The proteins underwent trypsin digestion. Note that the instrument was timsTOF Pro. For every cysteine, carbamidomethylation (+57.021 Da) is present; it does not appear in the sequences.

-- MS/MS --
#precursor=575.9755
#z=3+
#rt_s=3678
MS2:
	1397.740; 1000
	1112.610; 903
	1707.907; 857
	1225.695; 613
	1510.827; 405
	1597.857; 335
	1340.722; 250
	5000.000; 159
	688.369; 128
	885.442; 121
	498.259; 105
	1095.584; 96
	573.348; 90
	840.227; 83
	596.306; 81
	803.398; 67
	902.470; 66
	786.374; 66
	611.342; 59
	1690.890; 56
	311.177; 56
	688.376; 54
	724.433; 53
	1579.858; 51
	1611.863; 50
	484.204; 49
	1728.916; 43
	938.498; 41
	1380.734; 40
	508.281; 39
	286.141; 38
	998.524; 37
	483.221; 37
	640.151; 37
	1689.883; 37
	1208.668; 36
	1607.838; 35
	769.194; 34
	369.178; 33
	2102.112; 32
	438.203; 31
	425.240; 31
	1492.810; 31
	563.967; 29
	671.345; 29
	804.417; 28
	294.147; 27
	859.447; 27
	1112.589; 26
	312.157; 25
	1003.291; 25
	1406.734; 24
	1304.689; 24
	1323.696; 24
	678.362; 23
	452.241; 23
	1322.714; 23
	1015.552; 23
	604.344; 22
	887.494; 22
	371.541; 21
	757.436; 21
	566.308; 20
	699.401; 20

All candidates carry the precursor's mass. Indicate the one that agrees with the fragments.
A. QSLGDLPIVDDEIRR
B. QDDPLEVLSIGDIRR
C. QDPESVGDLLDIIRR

Answer: A

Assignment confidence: almost certain
Assigned peaks: 286.141 int LGD, 312.157 b3-NH3, 369.178 b4-NH3, 425.240 int PIVD, 483.221 b5-H2O, 484.204 b5-NH3, 508.281 y8^2, 573.348 y4, 596.306 b6-H2O, 604.344 y10-H2O^2, 671.345 y5-NH3, 688.376 y5, 786.374 y6-NH3, 803.398 y6, 885.442 y7-NH3, 902.470 y7, 998.524 y8-NH3, 1015.552 y8, 1095.584 y9-NH3, 1112.610 y9, 1208.668 y10-NH3, 1225.695 y10, 1322.714 y11-H2O, 1323.696 y11-NH3, 1340.722 y11, 1397.740 y12, 1492.810 y13-H2O, 1510.827 y13, 1579.858 y14-H2O, 1597.857 y14